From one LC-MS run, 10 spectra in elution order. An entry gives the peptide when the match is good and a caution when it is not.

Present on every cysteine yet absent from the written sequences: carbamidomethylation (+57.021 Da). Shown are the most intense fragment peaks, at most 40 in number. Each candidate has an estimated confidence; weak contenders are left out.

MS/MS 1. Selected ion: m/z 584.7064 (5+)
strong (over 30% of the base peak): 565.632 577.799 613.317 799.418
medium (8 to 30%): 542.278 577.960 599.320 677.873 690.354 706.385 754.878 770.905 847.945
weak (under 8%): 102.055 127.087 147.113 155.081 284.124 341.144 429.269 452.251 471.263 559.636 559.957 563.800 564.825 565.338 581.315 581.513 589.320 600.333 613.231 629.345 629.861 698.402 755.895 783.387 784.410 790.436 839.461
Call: RSLPREESAGAAPGEGPEGVDGRVRELK
Reliability: 90%
Peak labels: y1 +K 147.113, y7^2 429.269, y10^2 +GVD 564.825, y11^2 +E 629.345, y12^2 +P 677.873, y12^3 452.251, y13^2 +G 706.385, y13^3 471.263, y14^2 +E 770.905, y15^2 +G 799.418, y16^2 +P 847.945, y16^3 565.632, b10^2 542.278, b11^2 +A 577.799, b12^2 +A 613.317, b14^2 +PG 690.354, b15^2 +E 754.878, b16^2 +G 783.387, internal PG-CO 127.087, internal PG 155.081, internal PGE 284.124, internal PGEG 341.144, imm E 102.055

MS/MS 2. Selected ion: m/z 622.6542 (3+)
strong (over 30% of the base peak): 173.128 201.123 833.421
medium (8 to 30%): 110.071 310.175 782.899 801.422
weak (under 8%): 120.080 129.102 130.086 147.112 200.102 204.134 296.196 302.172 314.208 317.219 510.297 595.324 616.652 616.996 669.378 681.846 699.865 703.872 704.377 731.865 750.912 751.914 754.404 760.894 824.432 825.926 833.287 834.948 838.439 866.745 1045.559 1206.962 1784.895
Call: SLTGTARYM(ox)SINTHLGK
Reliability: 90%
Peak labels: y1 +K 147.112, y2 +G 204.134, y3 +L 317.219, y6 +NTH 669.378, y12^2 703.872, y14^2 +GT 782.899, y15^2 +T 833.421, b2 +SL 201.123, b3 +T 302.172, y1-H2O 129.102, y1-NH3 130.086, y15-CH4SO^2 801.422, y15-H2O^2 824.432, a2 173.128, prec-H2O^3 616.652, imm H 110.071, y12^2 13C 704.377

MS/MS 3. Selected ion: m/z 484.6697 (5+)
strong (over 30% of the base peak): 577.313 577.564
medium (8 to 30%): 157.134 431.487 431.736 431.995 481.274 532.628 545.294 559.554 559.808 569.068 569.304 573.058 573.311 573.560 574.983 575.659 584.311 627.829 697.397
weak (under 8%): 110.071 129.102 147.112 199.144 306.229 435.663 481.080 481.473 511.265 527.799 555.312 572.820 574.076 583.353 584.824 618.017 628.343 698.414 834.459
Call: LAQIRDARGALSALREEHREK
Reliability: 60%
Peak labels: y1 +K 147.112, y9^2 584.311, y10^2 +S 627.829, y15^3 574.983, b6 697.397, y1-H2O 129.102, a2 157.134, imm H 110.071

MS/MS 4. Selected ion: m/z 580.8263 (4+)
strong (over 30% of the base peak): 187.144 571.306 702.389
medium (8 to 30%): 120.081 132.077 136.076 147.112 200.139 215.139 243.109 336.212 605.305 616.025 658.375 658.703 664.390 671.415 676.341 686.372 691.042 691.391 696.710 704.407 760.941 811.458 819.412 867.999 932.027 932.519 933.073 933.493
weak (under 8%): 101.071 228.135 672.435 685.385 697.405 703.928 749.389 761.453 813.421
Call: TLNQQLTNHIRESLPALRSK selected as M+1
Reliability: 75%
Alternative assignments: TLN(deam)QQLTNHIRESLPALRSK (confidence 5%)
Either deamidation, or the instrument picked a heavier isotope.
Peak labels for the first candidate: y1 +K 147.112, y6 671.415, y6^2 336.212, y13^2 760.941, y14^2 +T 811.458, y15^2 +L 867.999, y16^2 +Q 932.027, y18^3 +NQ 702.389, b2 +TL 215.139, a2 187.144, internal LN-CO 200.139, internal LN 228.135, internal NQ 243.109, imm Q 101.071

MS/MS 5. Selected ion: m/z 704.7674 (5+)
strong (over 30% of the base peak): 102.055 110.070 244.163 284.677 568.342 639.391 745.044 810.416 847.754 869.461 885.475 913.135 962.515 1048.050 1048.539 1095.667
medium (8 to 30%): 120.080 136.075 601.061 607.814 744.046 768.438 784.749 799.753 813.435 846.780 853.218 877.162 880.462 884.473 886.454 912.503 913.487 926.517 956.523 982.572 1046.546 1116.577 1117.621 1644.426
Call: (carb)-IWYHTFYNELRVAPDEHPILLTEAPLNPK
Reliability: 60%
Peak labels: y2 +PK 244.163, y5 +PLN 568.342, y5^2 284.677, y6 +A 639.391, y7 +E 768.438, y8 +T 869.461, y9 +L 982.572, imm E 102.055, imm H 110.070, imm F 120.080, imm Y 136.075

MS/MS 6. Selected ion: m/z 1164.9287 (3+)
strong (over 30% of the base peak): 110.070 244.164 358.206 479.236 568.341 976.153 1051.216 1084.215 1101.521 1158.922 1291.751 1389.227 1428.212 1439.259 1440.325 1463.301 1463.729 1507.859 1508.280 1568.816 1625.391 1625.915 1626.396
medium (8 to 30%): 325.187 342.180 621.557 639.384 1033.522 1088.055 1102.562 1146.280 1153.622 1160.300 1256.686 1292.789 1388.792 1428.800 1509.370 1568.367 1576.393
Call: (ac)-IWHHTFYNELRVAPEEHPVLLTEAPLNPK
Reliability: 90%
Peak labels: y2 +PK 244.164, y3 +N 358.206, y5 +PL 568.341, y6 +A 639.384, y12 1291.751, y13 +H 1428.800, y25^2 1439.259, b2 +(ac)-IW 342.180, b3 +H 479.236, b17^2 1101.521, prec-H2O^3 1158.922, internal PLN 325.187, imm H 110.070

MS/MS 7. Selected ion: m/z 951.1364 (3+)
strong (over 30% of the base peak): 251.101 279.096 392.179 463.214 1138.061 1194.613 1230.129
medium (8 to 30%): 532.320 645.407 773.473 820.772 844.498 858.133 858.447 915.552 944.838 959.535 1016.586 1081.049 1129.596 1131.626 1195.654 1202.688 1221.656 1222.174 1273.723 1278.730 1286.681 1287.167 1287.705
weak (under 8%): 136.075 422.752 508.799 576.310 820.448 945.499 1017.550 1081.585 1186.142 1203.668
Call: DYIALNEDLRSWTAADTAAQITQRK selected as M+1
Reliability: 90%
Peak labels: y4 532.320, y5 +I 645.407, y6 +Q 773.473, y7 +A 844.498, y7^2 422.752, y8 +A 915.552, y9 +T 1016.586, y9^2 508.799, y10 +D 1131.626, y19^2 1081.049, y20^2 +N 1138.061, y21^2 +L 1194.613, y22^2 +A 1230.129, y23^2 +I 1286.681, b2 +DY 279.096, b3 +I 392.179, b4 +A 463.214, b5 +L 576.310, a2 251.101, imm Y 136.075

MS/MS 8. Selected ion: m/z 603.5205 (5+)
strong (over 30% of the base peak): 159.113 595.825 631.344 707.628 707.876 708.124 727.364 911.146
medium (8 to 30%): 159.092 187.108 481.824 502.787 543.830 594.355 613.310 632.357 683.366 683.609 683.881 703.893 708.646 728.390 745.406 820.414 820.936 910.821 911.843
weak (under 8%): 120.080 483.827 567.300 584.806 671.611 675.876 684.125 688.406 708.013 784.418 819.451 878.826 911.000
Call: SVPPFLRTHGFDGLDLAWLYPGRRDK
Reliability: 90%
Peak labels: y8^2 502.787, y9^2 +W 595.825, y10^2 +A 631.344, y12^2 +DL 745.406, y23^3 910.821, b2 +SV 187.108, b15^2 820.414, a2 159.113, imm F 120.080, imm W 159.092

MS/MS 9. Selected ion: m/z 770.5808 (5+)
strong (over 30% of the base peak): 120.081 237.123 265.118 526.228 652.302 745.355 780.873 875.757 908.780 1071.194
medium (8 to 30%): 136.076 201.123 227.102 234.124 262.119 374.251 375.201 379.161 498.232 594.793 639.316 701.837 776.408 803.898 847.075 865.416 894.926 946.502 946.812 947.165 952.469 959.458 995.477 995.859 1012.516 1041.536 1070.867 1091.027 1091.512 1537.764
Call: TYNFLPEFLVSTQKTYGADLASVDFQHASEDARK
Reliability: 90%
Peak labels: y3 +ARK 374.251, y10^2 594.793, y11^2 +D 652.302, y12^2 +V 701.837, y13^2 +S 745.355, y14^2 +A 780.873, y16^2 +DL 894.926, y20^2 1091.027, y24^3 875.757, y25^3 +V 908.780, y29^3 1070.867, b2 +TY 265.118, b3 +N 379.161, b4 +F 526.228, b5 +L 639.316, b7 +PE 865.416, a2 237.123, a4 498.232, internal PE 227.102, internal NF-CO 234.124, internal NF 262.119, internal NFL 375.201, imm F 120.081, imm Y 136.076, y29^3 13C 1071.194

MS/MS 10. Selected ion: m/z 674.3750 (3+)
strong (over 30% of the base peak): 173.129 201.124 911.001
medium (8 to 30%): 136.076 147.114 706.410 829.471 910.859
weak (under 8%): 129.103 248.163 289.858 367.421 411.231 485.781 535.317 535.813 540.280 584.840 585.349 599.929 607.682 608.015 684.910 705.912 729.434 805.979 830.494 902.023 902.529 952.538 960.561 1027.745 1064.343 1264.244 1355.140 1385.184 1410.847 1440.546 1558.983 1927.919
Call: TVYSILRHVAEVLEYTK
Reliability: 90%
Peak labels: y1 +K 147.114, y2 +T 248.163, y3 +Y 411.231, y4 +E 540.280, y14^2 829.471, y15^2 +Y 911.001, b2 +TV 201.124, b8^2 485.781, b9^2 +V 535.317, y1-H2O 129.103, b8-H2O 952.538, a2 173.129, imm Y 136.076

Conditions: In terms of species, the sample is from Homo sapiens. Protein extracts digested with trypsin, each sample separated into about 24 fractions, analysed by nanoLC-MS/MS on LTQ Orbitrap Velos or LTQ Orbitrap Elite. The peptides come from proteins digested with trypsin. Fragmentation mode: HCD.